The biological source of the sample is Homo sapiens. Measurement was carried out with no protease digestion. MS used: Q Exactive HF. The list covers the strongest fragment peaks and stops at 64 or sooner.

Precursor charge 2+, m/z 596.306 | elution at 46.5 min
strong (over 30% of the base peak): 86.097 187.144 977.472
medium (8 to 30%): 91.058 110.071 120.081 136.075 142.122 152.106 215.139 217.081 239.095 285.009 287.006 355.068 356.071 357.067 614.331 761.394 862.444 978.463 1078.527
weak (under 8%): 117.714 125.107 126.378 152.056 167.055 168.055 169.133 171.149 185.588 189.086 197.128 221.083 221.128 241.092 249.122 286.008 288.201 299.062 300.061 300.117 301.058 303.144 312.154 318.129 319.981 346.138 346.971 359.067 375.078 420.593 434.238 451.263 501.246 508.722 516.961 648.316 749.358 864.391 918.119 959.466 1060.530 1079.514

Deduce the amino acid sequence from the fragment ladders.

The precursor is at m/z 596.306, its charge is 2+, and its neutral mass is 1190.597 Da.

For the y series, read from the C-terminus and start from water plus a proton (19.018):
y2 288.201: +269.183 = a gap that could be L/I + R
y3 451.263: +163.062 = Y
y4 614.331: +163.068 = Y
y5 761.394: +147.063 = F
y6 862.444: +101.050 = T
y7 977.472: +115.028 = D
y8 1078.527: +101.055 = T
From the last y ion to the intact peptide (MH+): 113.08 = L/I

b ions read from the N-terminal end; the starting point is a proton (1.007):
b2 215.139: +214.132 = a gap that could be L/I + T
b 1060.530: +845.391 = residues not identified by this step
From the end of the b ladder to the whole peptide (MH+, less water): 113.06 = L/I

b 1060.530 plus y 288.201 differs from the neutral mass plus two protons by 156.12 = R

For the matched peptide, LTDTFYYRL, the calculated mass is 1190.597 Da. Caveat: nothing in these steps tells L from I.

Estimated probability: 0.99
Labelled peaks: immonium L/I 86.097 | immonium F 120.081 | immonium Y 136.075 | a2 187.144 | int(TD-CO) 189.086 | b2-H2O 197.128 | b2 215.139 | int(TD) 217.081 | int(TF-CO) 221.128 | int(TF) 249.122 | y2 288.201 | int(TDT-H2O) 300.117 | b3-H2O 312.154 | int(TDT) 318.129 | y3-NH3 434.238 | y3 451.263 | y4 614.331 | y5 761.394 | y6 862.444 | y7-H2O 959.466 | y7 977.472 | b8 1060.530 | y8 1078.527